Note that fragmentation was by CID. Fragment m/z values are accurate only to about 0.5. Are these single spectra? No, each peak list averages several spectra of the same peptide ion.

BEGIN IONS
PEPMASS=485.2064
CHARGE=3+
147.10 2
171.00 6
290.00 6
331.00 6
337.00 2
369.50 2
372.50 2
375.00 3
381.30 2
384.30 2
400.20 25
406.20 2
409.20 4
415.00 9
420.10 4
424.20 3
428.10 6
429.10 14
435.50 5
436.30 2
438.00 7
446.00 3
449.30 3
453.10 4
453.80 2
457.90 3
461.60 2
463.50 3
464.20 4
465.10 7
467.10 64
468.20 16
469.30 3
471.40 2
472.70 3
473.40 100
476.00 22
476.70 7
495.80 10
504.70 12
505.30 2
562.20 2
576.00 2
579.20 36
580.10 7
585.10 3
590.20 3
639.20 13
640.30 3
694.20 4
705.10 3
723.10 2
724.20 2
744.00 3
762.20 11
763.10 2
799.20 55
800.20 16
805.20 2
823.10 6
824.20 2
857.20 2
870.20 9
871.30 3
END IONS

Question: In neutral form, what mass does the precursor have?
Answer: 1452.597 Da, found by subtracting 1.00728 from the m/z and multiplying the difference by 3.

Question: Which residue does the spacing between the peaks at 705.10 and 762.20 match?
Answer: For a gap of 57.10, the match is glycine (G), with residue mass 57.02.

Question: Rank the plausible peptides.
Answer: EGVC[Carbamidomethyl]GSDGLNM[Oxidation]NGK, high

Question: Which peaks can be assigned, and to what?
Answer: 147.10 is y1, 428.10 is b4-18, 429.10 is b9-18^2+ or b4-17, 446.00 is b4, 465.10 is y4, 467.10 is y9-18^2+, 476.00 is y9^2+, 504.70 is y10^2+, 579.20 is y5, 580.10 is y5 iso1, 590.20 is b6, 705.10 is b7, 762.20 is b8, 763.10 is b8 iso1

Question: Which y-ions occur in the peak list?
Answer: y1, y4, y5, y9 and y10.

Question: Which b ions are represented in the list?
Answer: b4, b6, b7 and b8.